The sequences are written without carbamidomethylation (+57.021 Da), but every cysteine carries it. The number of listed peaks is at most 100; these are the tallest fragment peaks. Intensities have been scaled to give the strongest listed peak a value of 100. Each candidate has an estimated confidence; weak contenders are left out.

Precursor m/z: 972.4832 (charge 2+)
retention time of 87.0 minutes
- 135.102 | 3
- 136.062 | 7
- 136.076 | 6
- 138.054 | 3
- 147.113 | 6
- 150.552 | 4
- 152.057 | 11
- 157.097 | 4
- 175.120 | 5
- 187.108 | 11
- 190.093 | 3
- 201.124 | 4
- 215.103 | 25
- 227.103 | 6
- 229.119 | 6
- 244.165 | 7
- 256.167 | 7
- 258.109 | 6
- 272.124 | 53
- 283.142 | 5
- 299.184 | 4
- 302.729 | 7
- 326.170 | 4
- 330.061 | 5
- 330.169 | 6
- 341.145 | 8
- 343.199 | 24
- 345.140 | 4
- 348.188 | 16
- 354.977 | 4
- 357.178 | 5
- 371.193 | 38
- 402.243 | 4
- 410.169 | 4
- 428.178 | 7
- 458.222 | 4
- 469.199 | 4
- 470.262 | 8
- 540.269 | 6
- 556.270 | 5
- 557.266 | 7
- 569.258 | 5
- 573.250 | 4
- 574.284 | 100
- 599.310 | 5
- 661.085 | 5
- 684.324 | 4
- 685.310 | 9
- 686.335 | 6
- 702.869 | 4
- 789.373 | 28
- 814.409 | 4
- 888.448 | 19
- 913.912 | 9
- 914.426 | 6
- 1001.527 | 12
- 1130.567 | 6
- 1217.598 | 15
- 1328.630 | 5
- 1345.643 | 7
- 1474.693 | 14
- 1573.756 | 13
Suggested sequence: DVGVVEQSEIVSQPENSK, 0.99
Calculated mass: 1942.9484 Da
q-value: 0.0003
Source protein: RING-type E3 ubiquitin transferase (CELE_H05L14.2, A0A1T5HUI7)
Location: 652-669
Interpreted peaks: 147.113 = y1+; 348.188 = y3+; 574.284 = y5+; 789.373 = y7+; 888.448 = y8+; 1001.527 = y9+; 1130.567 = y10+; 1217.598 = y11+; 1345.643 = y12+; 1474.693 = y13+; 1573.756 = y14+; 215.103 = b2+; 272.124 = b3+; 371.193 = b4+; 470.262 = b5+; 599.310 = b6+; 556.270 = y5-H2O+; 684.324 = y6-H2O+; 685.310 = y6-NH3+; 1328.630 = y12-NH3+; 187.108 = a2+; 343.199 = a4+; 157.097 = VG internal; 201.124 = VE-CO internal; 227.103 = PE internal; 229.119 = VE internal; 256.167 = VGV internal; 258.109 = EQ internal; 341.145 = PEN internal; 345.140 = EQS internal; 357.178 = VEQ internal; 428.178 = PENS internal; 458.222 = QSEI internal

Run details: The study covers Caenorhabditis elegans and Homo sapiens. Protease used: trypsin. Fragmentation by HCD; spectra measured on Q Exactive HF.